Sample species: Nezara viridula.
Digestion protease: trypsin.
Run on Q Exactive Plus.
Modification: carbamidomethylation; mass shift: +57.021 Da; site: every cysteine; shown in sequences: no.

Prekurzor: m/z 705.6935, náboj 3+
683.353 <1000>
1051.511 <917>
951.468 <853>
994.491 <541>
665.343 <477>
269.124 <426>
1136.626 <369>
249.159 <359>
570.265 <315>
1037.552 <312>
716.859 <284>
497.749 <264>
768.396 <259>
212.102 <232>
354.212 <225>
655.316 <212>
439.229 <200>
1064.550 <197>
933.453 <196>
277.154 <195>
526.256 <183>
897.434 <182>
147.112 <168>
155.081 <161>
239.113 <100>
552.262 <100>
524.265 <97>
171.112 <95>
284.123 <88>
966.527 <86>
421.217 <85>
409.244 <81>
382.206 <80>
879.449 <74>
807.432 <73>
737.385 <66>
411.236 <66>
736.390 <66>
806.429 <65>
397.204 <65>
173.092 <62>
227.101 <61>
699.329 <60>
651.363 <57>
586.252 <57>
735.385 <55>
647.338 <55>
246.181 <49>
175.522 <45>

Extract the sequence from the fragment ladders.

The precursor's neutral mass is 2114.059 Da, given m/z 705.6935 and charge 3+.

y series, reading in from the C-terminus, initial value water plus a proton (19.018):
y1 147.112: +128.094 = K
y2 246.181: +99.069 = V
y3 409.244: +163.063 = Y
y4 524.265: +115.021 = D
y5 655.316: +131.051 = M
y6 768.396: +113.080 = L/I
y7 897.434: +129.038 = E
y8 994.491: +97.057 = P
y9 1051.511: +57.020 = G
Mass difference, last y ion to MH+: 1063.55 = a gap that this step does not resolve

Starting from a proton (1.007), the b series reads from the N-terminus:
b2 239.113: +238.106 = a mass that would fit H + T
b4 439.229: +200.116 = a mass that would fit L/I + S, or T + V
b5 570.265: +131.036 = M
b6 683.353: +113.088 = L/I
b? 951.468: +268.115 = a mass that would fit H + M
b? 1064.550: +113.082 = L/I

That gives [gap 238.106][gap 200.116]ML[gap 268.115]LGPELMDYVK; these steps do not settle the rest. L stands for leucine or isoleucine, which have the same mass.

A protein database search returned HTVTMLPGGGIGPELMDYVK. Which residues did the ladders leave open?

238.106 Da is HT, whose residues add up to 238.107.
200.116 Da is VT, whose residues add up to 200.116.
268.115 Da is PGGG, whose residues add up to 268.117.
Peptide mass: 2114.054 Da (calculated).

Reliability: 99%
Assigned peaks: y(1) at 147.112, internal-PG at 155.081, internal-GI at 171.112, internal-PGG at 212.102, internal-PE at 227.101, b(2) at 239.113, y(2) at 246.181, internal-PGGG at 269.124, internal-GPE at 284.123, internal-PGGGI at 382.206, internal-IGPE at 397.204, y(3) at 409.244, a(4) at 411.236, b(4)-H2O at 421.217, b(4) at 439.229, y(8)^2 at 497.749, y(4) at 524.265, y(9)^2 at 526.256, b(5)-H2O at 552.262, b(5) at 570.265, internal-PELMD at 586.252, y(5) at 655.316, b(6)-H2O at 665.343, b(6) at 683.353, y(14)^2 at 716.859, y(6) at 768.396, y(7) at 897.434, b(10)-H2O at 933.453, b(10) at 951.468, y(8) at 994.491, y(9) at 1051.511, b(11) at 1064.550